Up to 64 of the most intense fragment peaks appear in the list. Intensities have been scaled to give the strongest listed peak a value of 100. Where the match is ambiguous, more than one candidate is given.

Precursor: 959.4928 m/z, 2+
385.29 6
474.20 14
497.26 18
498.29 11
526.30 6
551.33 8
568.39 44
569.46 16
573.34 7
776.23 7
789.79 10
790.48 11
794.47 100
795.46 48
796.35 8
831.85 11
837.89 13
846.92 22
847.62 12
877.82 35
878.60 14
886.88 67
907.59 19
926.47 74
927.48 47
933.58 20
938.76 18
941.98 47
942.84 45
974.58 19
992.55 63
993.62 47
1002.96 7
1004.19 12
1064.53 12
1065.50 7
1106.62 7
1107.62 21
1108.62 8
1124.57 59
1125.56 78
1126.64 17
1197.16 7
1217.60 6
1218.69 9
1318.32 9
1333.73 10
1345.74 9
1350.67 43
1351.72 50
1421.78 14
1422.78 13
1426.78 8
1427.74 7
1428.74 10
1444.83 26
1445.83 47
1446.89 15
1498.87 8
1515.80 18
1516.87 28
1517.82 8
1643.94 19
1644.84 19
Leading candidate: (ac)-LANRAPEPTPQQVAQQQ (0.85); alternatively another sequence or form (0.15)
Chemical formula: C81H132N26O28
Mass error: +0.3 ppm
Share of listed intensity explained: 55%
Organism: Homo sapiens
Observed mass: 1916.971 Da
Peak identities: 474.20 (y4); 573.34 (y5); 926.47 (y8); 1124.57 (y10); 1350.67 (y12); 1421.78 (y13); 789.79 (y14^2); 846.92 (y15^2); 497.26 (b4); 568.39 (b5); 794.47 (b7); 992.55 (b9); 1217.60 (b11); 1345.74 (b12); 1444.83 (b13); 1515.80 (b14); 1643.94 (b15); 385.29 (y3-H2O); 1106.62 (y10-H2O); 1107.62 (y10-NH3); 1333.73 (y12-NH3); 551.33 (b5-NH3); 974.58 (b9-H2O); 1426.78 (b13-H2O); 1498.87 (b14-NH3); 569.46 (b5 isotope); 795.46 (b7 isotope); 927.48 (y8 isotope); 993.62 (b9 isotope); 1108.62 (y10-NH3 isotope); 1422.78 (y13 isotope); 1644.84 (b15 isotope)

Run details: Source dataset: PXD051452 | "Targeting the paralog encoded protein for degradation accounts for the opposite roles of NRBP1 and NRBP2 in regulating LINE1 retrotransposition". Organism of origin: Homo sapiens. Experimental condition: strain: MCF-7; material: cells; extract: immunoprecipitate, in-gel trypsin digest. Peptides were generated by digestion with trypsin. MS2 resolution: low (0.5 m/z tolerance).